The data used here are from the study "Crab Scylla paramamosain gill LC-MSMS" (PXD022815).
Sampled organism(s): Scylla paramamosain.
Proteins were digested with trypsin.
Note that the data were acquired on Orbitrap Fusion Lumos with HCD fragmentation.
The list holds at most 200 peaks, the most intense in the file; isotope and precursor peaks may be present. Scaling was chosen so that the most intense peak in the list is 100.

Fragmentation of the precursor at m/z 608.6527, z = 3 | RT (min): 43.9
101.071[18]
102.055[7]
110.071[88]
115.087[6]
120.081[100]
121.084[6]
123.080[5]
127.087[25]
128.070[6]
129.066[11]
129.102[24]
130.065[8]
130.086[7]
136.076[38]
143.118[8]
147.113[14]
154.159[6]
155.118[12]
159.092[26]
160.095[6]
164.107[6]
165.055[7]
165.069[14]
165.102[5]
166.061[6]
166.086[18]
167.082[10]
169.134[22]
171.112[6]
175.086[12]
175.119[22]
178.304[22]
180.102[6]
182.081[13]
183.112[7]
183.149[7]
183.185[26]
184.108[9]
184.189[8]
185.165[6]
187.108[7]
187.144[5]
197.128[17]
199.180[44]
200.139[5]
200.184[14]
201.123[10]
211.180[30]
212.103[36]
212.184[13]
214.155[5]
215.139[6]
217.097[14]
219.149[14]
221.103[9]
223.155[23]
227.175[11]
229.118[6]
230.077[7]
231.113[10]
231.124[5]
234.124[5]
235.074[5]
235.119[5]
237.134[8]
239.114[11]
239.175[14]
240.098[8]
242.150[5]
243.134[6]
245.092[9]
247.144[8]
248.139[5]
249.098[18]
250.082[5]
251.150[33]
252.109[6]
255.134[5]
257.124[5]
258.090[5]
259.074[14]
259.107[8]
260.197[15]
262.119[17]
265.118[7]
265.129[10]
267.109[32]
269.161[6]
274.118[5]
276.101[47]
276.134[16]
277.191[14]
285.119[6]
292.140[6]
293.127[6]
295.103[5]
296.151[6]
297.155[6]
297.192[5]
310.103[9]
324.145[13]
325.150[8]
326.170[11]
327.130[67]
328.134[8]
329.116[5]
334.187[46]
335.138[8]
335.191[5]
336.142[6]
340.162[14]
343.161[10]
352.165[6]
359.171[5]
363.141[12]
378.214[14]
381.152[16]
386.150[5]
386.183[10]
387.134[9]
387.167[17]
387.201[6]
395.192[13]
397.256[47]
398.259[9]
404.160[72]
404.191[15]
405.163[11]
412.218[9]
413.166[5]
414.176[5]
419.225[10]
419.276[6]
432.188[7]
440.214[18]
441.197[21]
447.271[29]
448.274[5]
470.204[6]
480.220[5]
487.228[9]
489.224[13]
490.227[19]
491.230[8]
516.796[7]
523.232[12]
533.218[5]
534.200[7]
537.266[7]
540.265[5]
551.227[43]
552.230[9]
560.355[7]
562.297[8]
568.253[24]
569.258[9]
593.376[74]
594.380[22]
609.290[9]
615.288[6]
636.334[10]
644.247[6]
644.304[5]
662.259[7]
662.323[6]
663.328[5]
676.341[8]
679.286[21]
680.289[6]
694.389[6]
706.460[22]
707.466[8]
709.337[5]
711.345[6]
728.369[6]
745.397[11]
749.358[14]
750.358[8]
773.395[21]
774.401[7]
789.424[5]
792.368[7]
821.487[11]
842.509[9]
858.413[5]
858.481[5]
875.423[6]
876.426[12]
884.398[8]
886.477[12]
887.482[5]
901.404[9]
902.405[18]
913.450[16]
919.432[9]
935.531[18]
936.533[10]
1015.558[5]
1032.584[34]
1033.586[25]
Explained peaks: y1 (147.11), y2 (260.20), y3 (397.26), y5 (593.38), y5^2 (297.19), y6 (706.46), y7 (821.49), y8 (935.53), y9 (1032.58), y9^2 (516.80), b2 (276.10), b3 (404.16), b4 (551.23), b5 (679.29), b6 (792.37), y1-H2O (129.10), y1-NH3 (130.09), y9-NH3 (1015.56), b2-CH4SO (212.10), b2-H2O (258.09), b2-NH3 (259.07), b3-CH4SO (340.16), b3-H2O (386.15), b3-NH3 (387.13), b4-CH4SO (487.23), b4-H2O (533.22), b4-NH3 (534.20), b5-CH4SO (615.29), b5-NH3 (662.26), b6-CH4SO (728.37), a4 (523.23), internal DLP (326.17), internal PND (327.13), internal PVH (334.19), internal NDL (343.16), internal QQF (404.19), internal IPND (440.21), internal LPVH (447.27), internal PNDLP (537.27), internal PNDLPV (636.33), Imm-Q (101.07), Imm-H (110.07), Imm-F (120.08), Imm-F iso1 (121.08), internal PND iso1 (328.13), internal PVH iso1 (335.19), y3 iso1 (398.26), b3 iso1 (405.16), internal LPVH iso1 (448.27), b4 iso1 (552.23), y5 iso1 (594.38), b5 iso1 (680.29), y6 iso1 (707.47), y8 iso1 (936.53), y9 iso1 (1033.59)
Peptide candidates: {"M[Oxidation]QQFQIPNDLPVHIK": "99%"}
Modified residues: oxidation on M1; Elemental formula: C82H130N22O23S; Calculated mass: 1822.9400 Da; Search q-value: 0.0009; Protein: Uncharacterized protein (O3P69_001610, A0AAW0V3E9); Location: 53-67